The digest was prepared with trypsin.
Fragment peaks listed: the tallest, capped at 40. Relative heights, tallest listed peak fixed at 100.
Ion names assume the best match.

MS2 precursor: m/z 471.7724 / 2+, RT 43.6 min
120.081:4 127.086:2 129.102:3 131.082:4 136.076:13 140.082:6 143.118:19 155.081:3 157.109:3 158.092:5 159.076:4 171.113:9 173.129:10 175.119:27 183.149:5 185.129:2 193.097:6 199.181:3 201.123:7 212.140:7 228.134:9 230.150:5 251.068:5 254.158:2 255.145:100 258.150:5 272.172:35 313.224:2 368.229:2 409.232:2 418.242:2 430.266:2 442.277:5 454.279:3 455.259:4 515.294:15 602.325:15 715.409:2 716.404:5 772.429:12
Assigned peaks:
mz,ion
143.118,a2
157.109,y1-18
158.092,y1-17
171.113,b2
175.119,y1
228.134,b3
258.150,y5^2+
418.242,y4
515.294,y5
602.325,y6
715.409,y7
772.429,y8
Top hit: GLGLSPGVSR
P(correct): 99%
Alternative assignments: none found
Modifications: none; Molecular formula: C40H71N13O13; Calculated monoisotopic mass: 941.5294 Da; Precursor error: +0.9 ppm; Share of listed intensity explained: 33%; Order not fixed by the main ion series: G1-L2, G7-S9